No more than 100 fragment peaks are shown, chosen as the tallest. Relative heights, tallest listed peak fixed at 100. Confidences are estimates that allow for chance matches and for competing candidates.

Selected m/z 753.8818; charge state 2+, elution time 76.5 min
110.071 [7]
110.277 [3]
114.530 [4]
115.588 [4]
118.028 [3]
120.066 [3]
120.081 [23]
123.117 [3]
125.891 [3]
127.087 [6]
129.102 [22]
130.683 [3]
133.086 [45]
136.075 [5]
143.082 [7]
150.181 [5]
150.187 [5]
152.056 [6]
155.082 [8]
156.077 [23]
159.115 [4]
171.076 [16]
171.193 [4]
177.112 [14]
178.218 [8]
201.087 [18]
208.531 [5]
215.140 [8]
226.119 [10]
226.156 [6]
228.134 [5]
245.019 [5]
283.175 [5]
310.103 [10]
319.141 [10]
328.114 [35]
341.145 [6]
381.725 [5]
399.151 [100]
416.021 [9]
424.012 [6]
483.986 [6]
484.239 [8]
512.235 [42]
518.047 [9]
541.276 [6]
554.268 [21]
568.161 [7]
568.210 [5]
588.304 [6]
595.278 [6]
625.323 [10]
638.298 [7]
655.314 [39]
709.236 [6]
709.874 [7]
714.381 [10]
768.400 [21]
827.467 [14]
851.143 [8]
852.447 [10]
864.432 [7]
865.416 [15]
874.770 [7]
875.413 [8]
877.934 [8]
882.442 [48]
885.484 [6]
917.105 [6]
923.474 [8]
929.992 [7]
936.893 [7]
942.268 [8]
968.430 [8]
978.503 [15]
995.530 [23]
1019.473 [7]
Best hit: [Gln->pyro-Glu]-QSEALLNITNNGIH
Probability correct: 99%
Other candidates: none in contention
Modified residues: cyclisation to pyroglutamate on the N-terminus
Monoisotopic mass: 1505.7474 Da
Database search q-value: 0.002
Taxon: Homo sapiens
Measured neutral mass: 1505.749 Da
Peak assignments: 110.071 imm(H), 156.077 y1, 171.076 a2, 201.087 int. EA, 215.140 int. IT, 228.134 int. LN, 310.103 b3-H2O, 328.114 b3, 399.151 b4, 484.239 a5, 512.235 b5, 554.268 y5, 625.323 b6, 655.314 y6, 768.400 y7, 852.447 b8, 864.432 y8-H2O, 865.416 y8-NH3, 882.442 y8, 978.503 y9-NH3, 995.530 y9

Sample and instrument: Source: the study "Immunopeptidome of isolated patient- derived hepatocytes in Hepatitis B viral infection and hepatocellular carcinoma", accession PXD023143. Sample source (organism): Homo sapiens. The sample: extract: HLA-I bound peptides (immunoprecipitation). The peptides were measured without protease digestion. Instrument: Orbitrap Fusion Lumos; fragmentation: HCD.